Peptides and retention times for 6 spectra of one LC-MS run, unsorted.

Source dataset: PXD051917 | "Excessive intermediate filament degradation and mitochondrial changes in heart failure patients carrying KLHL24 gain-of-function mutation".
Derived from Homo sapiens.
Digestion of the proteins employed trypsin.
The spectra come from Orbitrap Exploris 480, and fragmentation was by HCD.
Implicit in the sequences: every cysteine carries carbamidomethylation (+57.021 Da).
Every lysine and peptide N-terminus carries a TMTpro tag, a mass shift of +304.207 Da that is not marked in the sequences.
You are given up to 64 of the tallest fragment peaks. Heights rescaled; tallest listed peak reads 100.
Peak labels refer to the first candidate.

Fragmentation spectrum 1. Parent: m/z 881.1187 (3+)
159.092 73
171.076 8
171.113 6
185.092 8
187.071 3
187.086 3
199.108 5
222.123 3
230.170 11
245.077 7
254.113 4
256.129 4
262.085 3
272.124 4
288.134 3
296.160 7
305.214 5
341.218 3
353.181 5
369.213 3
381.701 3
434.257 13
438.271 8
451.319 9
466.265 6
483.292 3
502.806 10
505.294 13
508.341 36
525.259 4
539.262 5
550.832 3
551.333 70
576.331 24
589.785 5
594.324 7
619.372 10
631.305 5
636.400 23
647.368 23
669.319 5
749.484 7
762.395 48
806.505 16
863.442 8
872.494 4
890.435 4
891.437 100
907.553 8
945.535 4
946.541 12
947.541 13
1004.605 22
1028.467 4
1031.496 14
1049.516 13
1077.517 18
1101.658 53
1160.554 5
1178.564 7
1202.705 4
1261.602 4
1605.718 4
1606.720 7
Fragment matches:
451.319: y1
508.341: y2
636.400: y3
749.484: y4
806.505: y5
907.553: y6
1004.605: y7
502.806: y7(2+)
1101.658: y8
551.333: y8(2+)
1202.705: y9
434.257: b1
505.294: b2
576.331: b3
647.368: b4
762.395: b5
891.437: b6
1077.517: b7
1178.564: b8
619.372: y3-NH3
1160.554: b8-H2O
1261.602: b9-H2O
863.442: a6
1049.516: a7
171.113: GL internal
187.071: AD internal
199.108: TP internal
245.077: DE internal
256.129: PTG internal
262.085: TC internal
288.134: WT internal
296.160: TPP internal
353.181: PPTG internal
369.213: PTGL internal
466.265: PPTGL internal
594.324: PPTGLQ internal
159.092: imm. W
305.214: intact tag
Rank 1: EAAADEWTTCTPPTGLQGK
Confidence in the match: 99%
Retention time: 92.7 min

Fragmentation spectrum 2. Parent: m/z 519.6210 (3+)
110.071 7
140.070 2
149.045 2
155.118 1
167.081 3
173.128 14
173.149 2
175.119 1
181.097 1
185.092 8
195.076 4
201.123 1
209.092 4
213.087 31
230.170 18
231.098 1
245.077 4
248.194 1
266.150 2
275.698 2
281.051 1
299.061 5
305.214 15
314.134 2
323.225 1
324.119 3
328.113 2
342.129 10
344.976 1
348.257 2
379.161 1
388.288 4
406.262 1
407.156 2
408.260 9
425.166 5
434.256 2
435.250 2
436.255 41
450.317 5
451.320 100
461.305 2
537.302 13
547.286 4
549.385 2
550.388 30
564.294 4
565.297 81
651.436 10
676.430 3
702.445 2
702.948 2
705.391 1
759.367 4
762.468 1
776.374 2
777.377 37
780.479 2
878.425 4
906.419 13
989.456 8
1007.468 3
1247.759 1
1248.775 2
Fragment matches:
451.320: y1
550.388: y2
275.698: y2(2+)
651.436: y3
780.479: y4
436.255: b1
565.297: b2
777.377: b4
906.419: b5
1007.468: b6
762.468: y4-H2O
547.286: b2-H2O
759.367: b4-H2O
989.456: b6-H2O
408.260: a1
537.302: a2
878.425: a5
173.128: TV-CO internal
185.092: PD-CO internal
201.123: TV internal
213.087: PD internal
231.098: ET internal
245.077: DE internal
324.119: EPD-H2O internal
342.129: EPD internal
305.214: intact tag
Rank 1: MEPDETVK
Confidence in the match: 99%
Retention time: 73.5 min

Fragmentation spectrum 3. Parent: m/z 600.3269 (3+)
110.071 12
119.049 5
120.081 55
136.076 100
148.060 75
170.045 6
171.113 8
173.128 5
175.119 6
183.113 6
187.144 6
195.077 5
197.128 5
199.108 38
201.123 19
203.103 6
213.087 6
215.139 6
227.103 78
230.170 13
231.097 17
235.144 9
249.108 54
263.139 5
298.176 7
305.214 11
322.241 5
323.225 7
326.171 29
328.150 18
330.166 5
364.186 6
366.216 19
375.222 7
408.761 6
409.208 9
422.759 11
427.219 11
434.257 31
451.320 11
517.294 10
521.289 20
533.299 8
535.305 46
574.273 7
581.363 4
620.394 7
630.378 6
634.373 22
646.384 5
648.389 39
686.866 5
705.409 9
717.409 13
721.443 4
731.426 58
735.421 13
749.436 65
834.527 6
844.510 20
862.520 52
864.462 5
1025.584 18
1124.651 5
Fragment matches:
148.060: y1
249.108: y2
574.273: y5
434.257: b1
535.305: b2
648.389: b3
749.436: b4
862.520: b5
1025.584: b6
1124.651: b7
231.097: y2-H2O
330.166: y3-H2O
517.294: b2-H2O
630.378: b3-H2O
731.426: b4-H2O
844.510: b5-H2O
620.394: a3
721.443: a4
834.527: a5
171.113: TP-CO internal
173.128: VT-CO internal
183.113: VT-H2O internal
187.144: TL-CO internal
197.128: TL-H2O internal
199.108: TP internal
201.123: VT internal
215.139: TL internal
227.103: PE internal
235.144: YV-CO internal
263.139: YV internal
298.176: VTP internal
326.171: PEV internal
328.150: TPE internal
364.186: YVT internal
427.219: VTPE internal
136.076: imm. Y
305.214: intact tag
Rank 1: ETLTLYVTPEVTE
Confidence in the match: 99%
Retention time: 114.5 min

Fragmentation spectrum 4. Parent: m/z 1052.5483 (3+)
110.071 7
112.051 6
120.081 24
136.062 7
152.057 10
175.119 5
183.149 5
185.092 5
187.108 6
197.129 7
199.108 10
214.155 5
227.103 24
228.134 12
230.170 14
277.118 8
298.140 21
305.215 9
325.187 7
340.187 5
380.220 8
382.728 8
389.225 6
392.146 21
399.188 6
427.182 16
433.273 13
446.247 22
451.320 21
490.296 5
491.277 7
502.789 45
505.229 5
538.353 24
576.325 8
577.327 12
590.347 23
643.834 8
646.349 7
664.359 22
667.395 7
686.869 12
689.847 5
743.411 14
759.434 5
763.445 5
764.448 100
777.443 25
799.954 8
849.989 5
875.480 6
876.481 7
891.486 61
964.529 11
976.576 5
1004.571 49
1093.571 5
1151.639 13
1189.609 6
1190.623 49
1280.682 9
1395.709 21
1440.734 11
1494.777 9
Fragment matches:
451.320: y1
538.353: y2
667.395: y3
764.448: y4
382.728: y4(2+)
964.529: y6
1093.571: y7
1190.623: y8
433.273: b1
490.296: b2
577.327: b3
664.359: b4
777.443: b5
891.486: b6
1004.571: b7
1151.639: b8
1280.682: b9
1395.709: b10
1494.777: b11
875.480: y5-H2O
646.349: b4-H2O
759.434: b5-H2O
976.576: a7
199.108: EP-CO internal
227.103: EP internal
228.134: LN internal
277.118: FE internal
298.140: PEA internal
392.146: FED internal
427.182: EPEA internal
505.229: LFED internal
120.081: imm. F
305.215: intact tag
Rank 1: QGSSLNLFEDVQITEPEAEPESK
Confidence in the match: 99%
Retention time: 116.7 min

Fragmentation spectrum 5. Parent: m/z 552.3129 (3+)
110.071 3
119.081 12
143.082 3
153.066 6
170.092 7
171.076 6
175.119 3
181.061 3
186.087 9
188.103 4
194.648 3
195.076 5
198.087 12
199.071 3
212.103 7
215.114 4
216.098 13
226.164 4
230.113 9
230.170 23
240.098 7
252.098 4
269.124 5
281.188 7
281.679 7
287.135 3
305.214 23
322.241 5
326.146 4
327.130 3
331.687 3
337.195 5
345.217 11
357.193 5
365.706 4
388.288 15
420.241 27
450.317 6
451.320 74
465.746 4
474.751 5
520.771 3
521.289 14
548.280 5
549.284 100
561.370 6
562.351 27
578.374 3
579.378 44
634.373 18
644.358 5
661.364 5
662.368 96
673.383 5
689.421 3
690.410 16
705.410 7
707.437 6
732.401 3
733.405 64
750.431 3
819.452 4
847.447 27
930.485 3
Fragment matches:
451.320: y1
226.164: y1(2+)
579.378: y2
707.437: y3
420.241: b1
549.284: b2
662.368: b3
733.405: b4
847.447: b5
561.370: y2-H2O
562.351: y2-NH3
281.679: y2-NH3(2+)
690.410: y3-NH3
644.358: b3-H2O
930.485: b6-H2O
521.289: a2
634.373: a3
705.410: a4
819.452: a5
186.087: AN internal
188.103: NT-CO internal
198.087: NT-H2O internal
212.103: TQ-H2O internal
216.098: NT internal
230.113: TQ internal
269.124: ANT-H2O internal
287.135: ANT internal
305.214: intact tag
Rank 1: DELANTQQK
Confidence in the match: 99%
Retention time: 64.1 min

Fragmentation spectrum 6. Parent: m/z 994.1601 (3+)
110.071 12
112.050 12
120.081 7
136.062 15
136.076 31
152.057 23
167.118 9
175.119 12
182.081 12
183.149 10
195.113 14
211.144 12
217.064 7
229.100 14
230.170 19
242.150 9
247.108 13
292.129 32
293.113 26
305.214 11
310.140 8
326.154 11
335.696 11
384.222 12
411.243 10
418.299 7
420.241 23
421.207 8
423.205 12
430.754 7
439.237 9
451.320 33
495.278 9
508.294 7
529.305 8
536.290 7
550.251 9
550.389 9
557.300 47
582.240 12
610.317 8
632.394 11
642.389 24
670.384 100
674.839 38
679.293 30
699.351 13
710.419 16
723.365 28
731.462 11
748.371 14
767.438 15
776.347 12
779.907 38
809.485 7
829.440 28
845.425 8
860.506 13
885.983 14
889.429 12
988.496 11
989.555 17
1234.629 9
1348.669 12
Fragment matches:
451.320: y1
550.389: y2
710.419: y3
809.485: y4
418.299: b1
632.394: b3
731.462: b4
860.506: b5
989.555: b6
1234.629: b8
136.076: imm. Y
305.214: intact tag
Rank 1: LVDVEEMNYMAAEGEGEVCVK
Confidence in the match: 99%
Retention time: 118.7 min